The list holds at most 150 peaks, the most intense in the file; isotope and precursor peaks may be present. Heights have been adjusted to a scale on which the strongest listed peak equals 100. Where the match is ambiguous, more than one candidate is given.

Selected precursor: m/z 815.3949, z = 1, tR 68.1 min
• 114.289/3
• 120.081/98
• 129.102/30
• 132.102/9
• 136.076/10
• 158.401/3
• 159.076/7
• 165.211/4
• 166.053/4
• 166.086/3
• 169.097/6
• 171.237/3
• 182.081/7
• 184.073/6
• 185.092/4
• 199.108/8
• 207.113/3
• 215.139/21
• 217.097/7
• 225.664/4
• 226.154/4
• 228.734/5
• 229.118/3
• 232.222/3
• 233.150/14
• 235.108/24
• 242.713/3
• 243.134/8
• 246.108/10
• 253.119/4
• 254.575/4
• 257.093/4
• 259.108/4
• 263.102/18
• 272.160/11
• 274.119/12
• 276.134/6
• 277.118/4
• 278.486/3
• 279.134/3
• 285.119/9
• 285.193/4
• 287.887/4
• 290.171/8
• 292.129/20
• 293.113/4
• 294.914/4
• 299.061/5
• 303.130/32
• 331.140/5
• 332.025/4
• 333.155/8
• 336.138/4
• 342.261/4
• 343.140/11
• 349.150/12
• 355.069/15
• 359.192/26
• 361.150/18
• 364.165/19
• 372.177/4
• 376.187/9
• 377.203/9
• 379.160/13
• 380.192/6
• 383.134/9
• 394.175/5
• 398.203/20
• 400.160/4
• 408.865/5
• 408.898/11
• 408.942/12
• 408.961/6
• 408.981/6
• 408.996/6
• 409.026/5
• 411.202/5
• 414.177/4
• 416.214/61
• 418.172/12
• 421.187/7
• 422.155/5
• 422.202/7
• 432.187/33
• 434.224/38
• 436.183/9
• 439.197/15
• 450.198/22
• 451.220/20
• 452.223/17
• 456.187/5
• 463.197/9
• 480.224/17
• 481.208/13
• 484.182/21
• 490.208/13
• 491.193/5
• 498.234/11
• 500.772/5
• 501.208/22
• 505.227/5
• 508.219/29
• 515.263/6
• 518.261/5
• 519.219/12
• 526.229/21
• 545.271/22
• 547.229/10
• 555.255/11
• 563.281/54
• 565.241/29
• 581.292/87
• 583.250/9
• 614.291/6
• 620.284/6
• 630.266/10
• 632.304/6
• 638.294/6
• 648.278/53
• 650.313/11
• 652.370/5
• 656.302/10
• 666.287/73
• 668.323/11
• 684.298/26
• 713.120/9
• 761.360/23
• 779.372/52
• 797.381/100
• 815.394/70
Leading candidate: FSFGSGTL
Match probability: 99%
PTMs: none; Chemical formula: C38H54N8O12; Matched intensity: 53%; Bond coverage: 7 of 7
Ion assignments: 132.102 -> y1, 233.150 -> y2, 290.171 -> y3, 377.203 -> y4, 434.224 -> y5, 581.292 -> y6, 668.323 -> y7, 235.108 -> b2, 439.197 -> b4, 526.229 -> b5, 583.250 -> b6, 684.298 -> b7, 215.139 -> y2-H2O, 272.160 -> y3-H2O, 359.192 -> y4-H2O, 416.214 -> y5-H2O, 563.281 -> y6-H2O, 650.313 -> y7-H2O, 421.187 -> b4-H2O, 508.219 -> b5-H2O, 565.241 -> b6-H2O, 666.287 -> b7-H2O, 207.113 -> a2, 411.202 -> a4, 498.234 -> a5, 555.255 -> a6, 656.302 -> a7, 797.381 -> precursor-H2O, 815.394 -> precursor, 159.076 -> int(GT), 246.108 -> int(SGT), 274.119 -> int(SFG-H2O), 292.129 -> int(SFG), 303.130 -> int(GSGT), 349.150 -> int(FGSG), 379.160 -> int(SFGS), 120.081 -> F immonium

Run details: Organisms in this study: Homo sapiens and Human immunodeficiency virus 1. Experimental condition: strain: CD4.221-C*12:02; material: B lymphoblastoid cells; treatment: HIV-1 NL4-3 PolV472A infection; genotype: virus Pol V472A mutant; time: 3 days post infection; extract: HLA class I peptides (W6/32 immunoprecipitation); fraction: odd fraction pool. Digestion enzyme: none used. Instrument for these spectra: Q Exactive HF.